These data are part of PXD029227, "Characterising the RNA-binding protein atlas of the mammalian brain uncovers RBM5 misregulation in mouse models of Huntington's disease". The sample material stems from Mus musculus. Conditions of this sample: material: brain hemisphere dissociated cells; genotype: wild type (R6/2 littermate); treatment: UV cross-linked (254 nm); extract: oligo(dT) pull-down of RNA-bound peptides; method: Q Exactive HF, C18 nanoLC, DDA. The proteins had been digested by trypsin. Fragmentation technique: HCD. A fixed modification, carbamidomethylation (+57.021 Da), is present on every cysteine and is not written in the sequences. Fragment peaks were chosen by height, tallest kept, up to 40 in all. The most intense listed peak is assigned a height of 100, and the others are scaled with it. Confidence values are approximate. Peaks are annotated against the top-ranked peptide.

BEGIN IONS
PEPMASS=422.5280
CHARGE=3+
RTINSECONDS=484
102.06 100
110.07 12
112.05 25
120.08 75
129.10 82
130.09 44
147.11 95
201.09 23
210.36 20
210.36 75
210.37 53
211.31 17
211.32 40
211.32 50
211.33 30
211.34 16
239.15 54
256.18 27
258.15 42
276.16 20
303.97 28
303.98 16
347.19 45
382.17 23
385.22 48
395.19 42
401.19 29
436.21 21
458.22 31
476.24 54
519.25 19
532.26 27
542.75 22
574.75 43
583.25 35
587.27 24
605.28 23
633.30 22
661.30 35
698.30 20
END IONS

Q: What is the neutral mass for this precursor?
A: The value is 1264.562 Da, the product of (m/z − 1.00728) and 3.

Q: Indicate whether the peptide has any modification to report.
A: Yes. Reportable: oxidation on M4.

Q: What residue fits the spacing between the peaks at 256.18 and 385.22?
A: The observed gap, 129.04, agrees with the residue mass of glutamate (E), 129.04.

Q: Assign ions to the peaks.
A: imm E 102.06 | y1 147.11 | y1-H2O 129.10 | b2-NH3 239.15 | y4 476.24 | b3 385.22 | y3 347.19 | y1-NH3 130.09 | y9-H2O^2+ 574.75 | y2-H2O 258.15 | b5 661.30 | y4-H2O 458.22 | precursor-CH4SO^3+ 401.19 | b4 532.26 | b2 256.18 | y5-H2O 587.27 | internal-EA 201.09 | y5 605.28 | a5 633.30 | y2 276.16

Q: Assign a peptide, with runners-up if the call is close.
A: VREM(ox)EEEAEK
Confidence in the match: 99%